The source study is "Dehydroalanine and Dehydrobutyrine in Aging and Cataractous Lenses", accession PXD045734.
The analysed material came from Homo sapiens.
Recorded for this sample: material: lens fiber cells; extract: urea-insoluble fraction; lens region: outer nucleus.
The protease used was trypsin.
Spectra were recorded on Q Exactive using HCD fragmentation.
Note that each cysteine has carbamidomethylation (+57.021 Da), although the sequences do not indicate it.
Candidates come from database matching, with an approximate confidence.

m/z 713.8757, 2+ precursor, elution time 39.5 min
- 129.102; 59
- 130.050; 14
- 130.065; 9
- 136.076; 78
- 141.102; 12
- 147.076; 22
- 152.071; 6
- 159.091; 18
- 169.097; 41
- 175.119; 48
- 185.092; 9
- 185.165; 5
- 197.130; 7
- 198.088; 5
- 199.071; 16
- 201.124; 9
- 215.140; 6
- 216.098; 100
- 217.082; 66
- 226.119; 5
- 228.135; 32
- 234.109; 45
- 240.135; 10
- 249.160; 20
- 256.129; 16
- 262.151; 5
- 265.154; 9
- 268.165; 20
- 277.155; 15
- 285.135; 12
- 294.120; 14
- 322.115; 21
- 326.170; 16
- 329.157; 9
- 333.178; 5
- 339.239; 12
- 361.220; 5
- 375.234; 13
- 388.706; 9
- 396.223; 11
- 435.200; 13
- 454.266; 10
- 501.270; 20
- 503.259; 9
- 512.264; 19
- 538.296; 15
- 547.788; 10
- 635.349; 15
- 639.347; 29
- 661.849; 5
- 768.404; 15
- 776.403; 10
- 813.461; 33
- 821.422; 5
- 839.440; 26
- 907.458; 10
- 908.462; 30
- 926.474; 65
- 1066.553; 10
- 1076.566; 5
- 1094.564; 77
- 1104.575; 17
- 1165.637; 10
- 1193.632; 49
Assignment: KPIDWGAASPAVQS, probability 0.99
Precursor error: +8.1 ppm | Cleavages seen: 8 of 13 | Protein: Gamma-crystallin S (CRYGS, P22914) | Species: Homo sapiens | Precursor neutral mass: 1425.737 Da | Order not shown by the fragments: K1-I3, W5-A7, Q13-S14
Ion assignments:
141.10 internal-PA-CO
159.09 immonium W
169.10 internal-PA
185.09 internal-SP
216.10 y2-H2O
217.08 y2-NH3
228.14 internal-VQ
234.11 y2
256.13 internal-ASP
268.17 internal-PAV
326.17 internal-PID
333.18 y3
339.24 b3
396.22 internal-PAVQ
454.27 b4
501.27 y5
503.26 b10-H2O^2+
512.26 b10^2+
547.79 b11^2+
768.40 b7
839.44 b8
908.46 b9-H2O
926.47 b9
1094.56 b11
1165.64 a12
1193.63 b12